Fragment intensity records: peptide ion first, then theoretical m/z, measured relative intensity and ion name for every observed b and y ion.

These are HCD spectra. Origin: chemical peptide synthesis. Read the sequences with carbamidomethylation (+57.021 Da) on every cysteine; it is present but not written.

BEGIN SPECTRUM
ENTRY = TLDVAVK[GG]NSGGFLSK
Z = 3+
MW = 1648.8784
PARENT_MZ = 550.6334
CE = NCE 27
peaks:
147.113(0.130) y1
215.139(0.660) b2
234.145(0.230) y2
330.166(0.420) b3
347.229(0.120) y3
429.234(0.100) b4
494.297(0.040) y4
500.271(0.170) b5
526.280(0.510) y9²⁺
551.319(0.380) y5
575.814(0.500) y10²⁺
578.801(0.030) b11²⁺
599.340(0.070) b6
608.340(0.350) y6
611.333(0.730) y11²⁺
660.867(0.260) y12²⁺
695.372(0.440) y7
718.381(1.000) y13²⁺
774.923(0.130) y14²⁺
809.415(0.710) y8
841.478(0.040) b7
1051.553(0.420) y9
1150.621(0.090) y10
1221.659(0.090) y11
END SPECTRUM

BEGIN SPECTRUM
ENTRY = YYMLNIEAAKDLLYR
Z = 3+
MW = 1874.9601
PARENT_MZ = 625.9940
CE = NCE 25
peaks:
327.134(0.190) b2
458.174(0.040) b3
539.798(0.010) y9²⁺
564.350(0.010) y4
596.340(0.030) y10²⁺
653.362(0.120) y11²⁺
679.377(0.020) y5
709.904(0.260) y12²⁺
775.424(1.000) y13²⁺
856.956(0.220) y14²⁺
878.509(0.010) y7
949.547(0.020) y8
1078.589(0.020) y9
END SPECTRUM

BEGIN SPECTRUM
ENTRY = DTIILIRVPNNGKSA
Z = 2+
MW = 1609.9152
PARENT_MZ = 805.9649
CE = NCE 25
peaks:
177.087(0.060) y2
217.082(0.180) b2
305.182(0.130) y3
330.166(0.670) b3
362.203(0.120) y4
443.250(0.640) b4
476.246(0.090) y5
556.334(0.380) b5
584.844(0.150) y11²⁺
590.289(0.050) y6
641.385(0.280) y12²⁺
669.418(0.080) b6
687.342(0.850) y7
697.928(0.150) y13²⁺
717.925(0.050) b13²⁺
748.451(0.170) y14²⁺
761.441(0.710) b14²⁺
786.410(0.220) y8
825.519(0.450) b7
924.588(1.000) b8
942.512(0.360) y9
1055.596(0.340) y10
1135.683(0.080) b10
1168.680(0.380) y11
1249.726(0.110) b11
1281.764(0.160) y12
1306.748(0.150) b12
1434.843(0.030) b13
END SPECTRUM

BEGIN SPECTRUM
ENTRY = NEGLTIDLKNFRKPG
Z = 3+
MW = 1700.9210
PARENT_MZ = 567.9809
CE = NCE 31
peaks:
173.092(0.070) y2
244.093(0.280) b2
301.114(0.110) b3
301.187(0.020) y3
359.703(0.010) y6²⁺
414.198(0.020) b4
423.751(0.030) y7²⁺
457.288(0.020) y4
480.293(0.210) y8²⁺
537.806(0.130) y9²⁺
594.348(0.170) y10²⁺
604.357(0.030) y5
644.872(0.470) y11²⁺
701.414(0.130) y12²⁺
718.399(0.110) y6
729.925(1.000) y13²⁺
794.446(0.090) y14²⁺
846.494(0.040) y7
959.578(0.030) y8
1074.605(0.040) y9
END SPECTRUM

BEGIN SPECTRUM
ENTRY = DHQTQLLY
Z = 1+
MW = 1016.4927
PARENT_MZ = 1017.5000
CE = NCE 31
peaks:
182.081(0.010) y1
253.093(1.000) b2
295.165(0.020) y2
381.152(0.840) b3
482.199(0.370) b4
610.258(0.600) b5
723.342(0.640) b6
836.426(0.180) b7
902.473(0.020) y7
END SPECTRUM

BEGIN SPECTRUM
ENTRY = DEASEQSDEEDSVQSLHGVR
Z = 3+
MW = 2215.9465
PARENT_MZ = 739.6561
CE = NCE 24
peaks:
175.119(0.062) y1
245.077(0.763) b2
316.114(0.337) b3
331.209(0.075) y3
403.146(0.125) b4
468.268(0.075) y4
491.775(0.050) y9²⁺
532.189(0.075) b5
549.289(0.038) y10²⁺
660.247(0.038) b6
668.384(0.050) y6
678.331(0.075) y12²⁺
735.845(0.188) y13²⁺
747.279(0.038) b7
779.361(0.650) y14²⁺
796.442(0.075) y7
843.390(0.513) y15²⁺
907.911(0.575) y16²⁺
951.427(1.000) y17²⁺
982.543(0.050) y9
986.946(0.763) y18²⁺
991.349(0.038) b9
1097.570(0.038) y10
END SPECTRUM

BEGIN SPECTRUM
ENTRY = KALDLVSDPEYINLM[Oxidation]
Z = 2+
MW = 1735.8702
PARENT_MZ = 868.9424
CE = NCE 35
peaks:
166.053(1.000) y1
200.139(0.220) b2
279.137(0.520) y2
313.223(0.080) b3
393.180(0.110) y3
428.250(0.130) b4
470.261(0.040) b9²⁺
506.264(0.050) y4
534.782(0.030) b10²⁺
541.334(0.140) b5
616.314(0.060) b11²⁺
640.403(0.250) b6
669.328(0.010) y5
672.856(0.010) b12²⁺
727.435(0.070) b7
786.419(0.030) b14²⁺
842.462(0.470) b8
895.423(0.030) y7
939.515(0.010) b9
1068.557(0.320) b10
1231.620(0.220) b11
1344.705(0.060) b12
1458.747(0.030) b13
END SPECTRUM

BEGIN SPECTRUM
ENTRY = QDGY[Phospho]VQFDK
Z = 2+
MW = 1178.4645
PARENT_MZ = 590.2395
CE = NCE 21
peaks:
147.113(0.220) y1
244.093(0.250) b2
262.140(0.540) y2
301.114(0.020) b3
409.208(1.000) y3
468.697(0.840) y7²⁺
526.210(0.080) y8²⁺
537.267(0.920) y4
544.144(0.050) b4
636.335(0.970) y5
643.212(0.120) b5
771.271(0.030) b6
879.365(0.140) y6
918.339(0.040) b7
936.386(0.530) y7
1033.366(0.050) b8
1051.413(0.170) y8
END SPECTRUM

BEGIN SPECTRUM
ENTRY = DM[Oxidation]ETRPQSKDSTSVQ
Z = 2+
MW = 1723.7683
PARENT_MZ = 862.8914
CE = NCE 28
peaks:
147.076(0.471) y1
246.145(0.353) y2
263.070(0.177) b2
333.177(0.118) y3
392.112(0.059) b3
434.225(0.059) y4
493.160(0.059) b4
521.257(0.059) y5
602.767(0.177) b10²⁺
646.283(0.177) b11²⁺
649.261(0.588) b5
667.339(0.235) y12²⁺
696.807(0.177) b12²⁺
740.323(0.294) b13²⁺
764.378(0.059) y7
789.857(1.000) b14²⁺
805.378(0.706) y14²⁺
851.411(0.118) y8
874.372(0.412) b7
961.404(0.235) b8
1076.522(0.177) y10
1089.499(0.235) b9
1204.526(0.177) b10
1291.558(0.059) b11
END SPECTRUM

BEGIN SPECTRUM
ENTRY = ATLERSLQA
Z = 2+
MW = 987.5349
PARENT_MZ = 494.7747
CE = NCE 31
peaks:
173.092(0.300) b2
218.114(0.110) y2
571.320(0.070) b5
574.331(0.160) y5
658.352(0.170) b6
703.373(0.560) y6
771.436(0.490) b7
816.457(1.000) y7
899.495(0.070) b8
917.505(0.120) y8
END SPECTRUM

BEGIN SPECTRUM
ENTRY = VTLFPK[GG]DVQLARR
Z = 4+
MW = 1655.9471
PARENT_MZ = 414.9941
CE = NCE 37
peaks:
175.119(0.390) y1
201.123(0.130) b2
215.138(0.230) y5³⁺
258.174(0.010) y4²⁺
322.204(0.040) y5²⁺
331.220(0.020) y2
371.738(0.500) y6²⁺
399.567(0.370) y9³⁺
402.257(0.050) y3
429.251(0.370) y7²⁺
448.590(0.020) y10³⁺
515.341(0.060) y4
550.320(0.280) y8²⁺
598.847(1.000) y9²⁺
643.400(0.040) y5
663.874(0.060) b11²⁺
672.381(0.360) y10²⁺
742.468(0.100) y6
857.495(0.060) y7
1099.633(0.010) y8
END SPECTRUM

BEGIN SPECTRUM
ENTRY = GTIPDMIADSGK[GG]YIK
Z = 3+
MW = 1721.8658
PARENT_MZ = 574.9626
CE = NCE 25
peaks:
147.113(0.050) y1
159.076(0.040) b2
260.197(0.020) y2
272.160(0.010) b3
405.229(0.010) y6²⁺
423.260(0.020) y3
620.324(0.020) y10²⁺
677.837(0.020) y11²⁺
722.420(0.040) y5
726.364(1.000) y12²⁺
782.906(0.120) y13²⁺
809.452(0.040) y6
924.479(0.050) y7
995.516(0.130) y8
1108.600(0.040) y9
1239.640(0.020) y10
END SPECTRUM

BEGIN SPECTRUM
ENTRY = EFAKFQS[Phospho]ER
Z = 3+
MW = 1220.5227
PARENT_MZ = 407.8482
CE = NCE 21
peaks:
175.119(0.090) y1
300.113(0.080) y4²⁺
304.162(0.090) y2
373.647(0.280) y5²⁺
437.695(0.400) y6²⁺
471.160(0.170) y3
473.213(1.000) y7²⁺
546.747(0.080) y8²⁺
746.287(0.110) y5
END SPECTRUM

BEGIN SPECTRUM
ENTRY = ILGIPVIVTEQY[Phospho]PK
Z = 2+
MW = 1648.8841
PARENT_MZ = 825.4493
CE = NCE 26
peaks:
227.175(0.150) b2
284.197(0.410) b3
397.281(0.130) b4
627.312(0.330) y10²⁺
683.855(0.010) y11²⁺
845.344(0.070) y6
944.412(0.070) y7
1057.497(0.080) y8
1156.565(0.020) y9
1253.618(1.000) y10
1423.723(0.060) y12
END SPECTRUM